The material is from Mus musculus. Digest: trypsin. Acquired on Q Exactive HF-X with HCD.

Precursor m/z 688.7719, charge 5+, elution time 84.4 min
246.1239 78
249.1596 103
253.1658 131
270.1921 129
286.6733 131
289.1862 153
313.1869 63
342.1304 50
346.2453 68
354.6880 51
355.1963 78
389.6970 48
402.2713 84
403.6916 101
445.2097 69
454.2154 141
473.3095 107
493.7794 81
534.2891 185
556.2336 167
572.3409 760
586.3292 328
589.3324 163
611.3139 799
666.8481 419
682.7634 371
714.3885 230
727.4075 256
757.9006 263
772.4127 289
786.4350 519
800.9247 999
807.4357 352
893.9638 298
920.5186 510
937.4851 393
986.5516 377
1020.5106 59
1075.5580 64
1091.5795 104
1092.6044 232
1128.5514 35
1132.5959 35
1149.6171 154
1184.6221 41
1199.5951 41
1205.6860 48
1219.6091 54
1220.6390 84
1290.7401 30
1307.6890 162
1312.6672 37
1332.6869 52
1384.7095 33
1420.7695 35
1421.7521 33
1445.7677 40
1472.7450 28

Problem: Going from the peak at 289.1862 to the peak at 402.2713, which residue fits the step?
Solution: A residue mass of 113.0841, that of leucine or isoleucine (L/I), matches the observed gap of 113.0851.

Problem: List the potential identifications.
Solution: LRPEDPVLKELYLSWGSILERDGHYAIAAK [0.98]

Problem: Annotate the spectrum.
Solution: 253.1658 is b2-NH3+; 270.1921 is b2+; 289.1862 is y3+; 342.1304 is int. PED; 354.6880 is b6++; 402.2713 is y4+; 473.3095 is y5+; 534.2891 is y15+++; 589.3324 is b10++; 611.3139 is b5+; 727.4075 is b12++; 772.4127 is y14++; 800.9247 is y15++; 807.4357 is b7+; 893.9638 is y16++; 920.5186 is b8+; 937.4851 is y17++; 1075.5580 is y19++; 1290.7401 is b11+

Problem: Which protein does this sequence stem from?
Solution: Gem-associated protein 5 (Gemin5, Q8BX17), residues 1014 to 1043.